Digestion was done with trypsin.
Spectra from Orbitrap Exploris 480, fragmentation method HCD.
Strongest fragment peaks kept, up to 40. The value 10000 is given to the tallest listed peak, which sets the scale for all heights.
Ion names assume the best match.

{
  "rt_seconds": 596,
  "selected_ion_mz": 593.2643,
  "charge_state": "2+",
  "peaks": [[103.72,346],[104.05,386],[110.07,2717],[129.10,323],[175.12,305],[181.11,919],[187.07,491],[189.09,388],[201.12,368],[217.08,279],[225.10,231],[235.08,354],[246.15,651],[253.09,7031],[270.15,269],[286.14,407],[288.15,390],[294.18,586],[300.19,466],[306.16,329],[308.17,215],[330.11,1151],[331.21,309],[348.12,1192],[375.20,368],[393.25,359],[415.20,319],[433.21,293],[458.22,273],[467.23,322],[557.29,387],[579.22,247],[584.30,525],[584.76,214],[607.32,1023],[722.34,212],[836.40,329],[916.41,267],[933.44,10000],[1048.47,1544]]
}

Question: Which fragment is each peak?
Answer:
mz,ion
175.12,y1 +R
331.21,y3 +VG
607.32,y5 +FE
836.40,y7 +ND
933.44,y8 +P
467.23,y8^2
1048.47,y9 +D
253.09,b2 +HD
579.22,b5 +PND
916.41,y8-NH3
458.22,y8-H2O^2
235.08,b2-H2O
225.10,a2
584.76,p-NH3^2
286.14,internal-EVG
110.07,immonium H

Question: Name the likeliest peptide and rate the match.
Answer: {"HDPNDFEVGR": 0.90}